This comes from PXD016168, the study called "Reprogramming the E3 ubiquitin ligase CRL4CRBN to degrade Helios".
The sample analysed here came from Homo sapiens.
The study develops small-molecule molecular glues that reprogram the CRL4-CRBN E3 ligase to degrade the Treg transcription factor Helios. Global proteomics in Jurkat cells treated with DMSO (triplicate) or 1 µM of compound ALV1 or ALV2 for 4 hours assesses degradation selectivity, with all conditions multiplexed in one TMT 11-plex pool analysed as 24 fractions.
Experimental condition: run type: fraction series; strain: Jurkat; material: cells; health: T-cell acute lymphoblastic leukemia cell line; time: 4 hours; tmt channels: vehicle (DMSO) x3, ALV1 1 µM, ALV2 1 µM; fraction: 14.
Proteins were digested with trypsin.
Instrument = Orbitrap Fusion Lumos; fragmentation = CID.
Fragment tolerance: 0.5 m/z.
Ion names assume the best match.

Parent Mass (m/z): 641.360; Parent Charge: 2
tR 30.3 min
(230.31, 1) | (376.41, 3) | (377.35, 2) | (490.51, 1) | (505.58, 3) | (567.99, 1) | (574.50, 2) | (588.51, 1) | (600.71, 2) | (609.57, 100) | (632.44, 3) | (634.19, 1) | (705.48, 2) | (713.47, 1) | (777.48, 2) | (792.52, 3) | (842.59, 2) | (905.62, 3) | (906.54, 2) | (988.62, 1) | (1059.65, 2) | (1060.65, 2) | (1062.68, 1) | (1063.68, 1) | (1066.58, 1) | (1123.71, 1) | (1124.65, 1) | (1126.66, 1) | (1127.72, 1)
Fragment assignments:
y1 376.41
y2 505.58
y5 792.52
y6 905.62
b5 777.48
p-18(2+) 632.44
Candidate: (tmt)-M(ox)LSAEEK(tmt)
Match probability: 90%
PTMs: a TMT 6/10/11-plex tag on the N-terminus, oxidation on M1 and a TMT 6/10/11-plex tag on K7 | Formula: C49[13C]8H98N10[15N]2O18S | Share of listed intensity explained: 12% | Backbone bonds with an ion: 4 of 6 | Protein match: Hemoglobin fetal subunit beta (P02081) | Location: 1-7 | Observed mass: 1280.705 Da | Order not fixed by the main ion series: S3-E5